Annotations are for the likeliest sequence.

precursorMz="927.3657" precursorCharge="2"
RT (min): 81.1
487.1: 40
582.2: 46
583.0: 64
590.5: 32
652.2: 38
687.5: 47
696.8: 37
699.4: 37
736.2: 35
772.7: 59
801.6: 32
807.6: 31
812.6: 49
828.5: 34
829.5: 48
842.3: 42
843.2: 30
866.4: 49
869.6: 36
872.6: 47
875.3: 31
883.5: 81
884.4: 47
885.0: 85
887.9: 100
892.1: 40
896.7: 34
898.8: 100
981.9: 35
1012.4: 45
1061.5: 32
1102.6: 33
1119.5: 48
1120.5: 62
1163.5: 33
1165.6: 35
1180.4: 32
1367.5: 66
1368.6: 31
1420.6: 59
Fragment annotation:
mz,ion
1012.4,y9
1367.5,y12 +PEE
487.1,b4
842.3,b7 +PEE
1119.5,b9 +NY
1368.6,y12 iso1
First choice: DQDQPEENYGGWNQSS (very likely)
Modified residues: none
Calculated monoisotopic mass: 1852.7136 Da
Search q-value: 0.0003
Neutral mass: 1852.717 Da
Stretches of unproven order: D1-Q4, P5-E7, N8-Y9, G10-S16

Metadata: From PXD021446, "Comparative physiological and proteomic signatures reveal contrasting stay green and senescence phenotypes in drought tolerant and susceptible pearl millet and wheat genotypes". Species in the dataset: Triticum aestivum and [Pennisetum] glaucum subsp. monodii. SDS/phenol protein extraction, SDS-PAGE pre-fractionation, in-gel trypsin digestion; 1 µg peptides on EASY-Spray C18 50 cm column, 90 min gradient, nESI-MS/MS on LTQ Orbitrap Elite, top-20 CID data-dependent acquisition; NSAF label-free quantification. Recorded for this sample: extract: total protein, SDS-PAGE pre-fractionated, in-gel tryptic digest. The enzyme used for digestion was trypsin. MS2 spectra: CID, acquired on LTQ Orbitrap Elite. Low-resolution MS/MS; allow 0.5 m/z on fragment masses.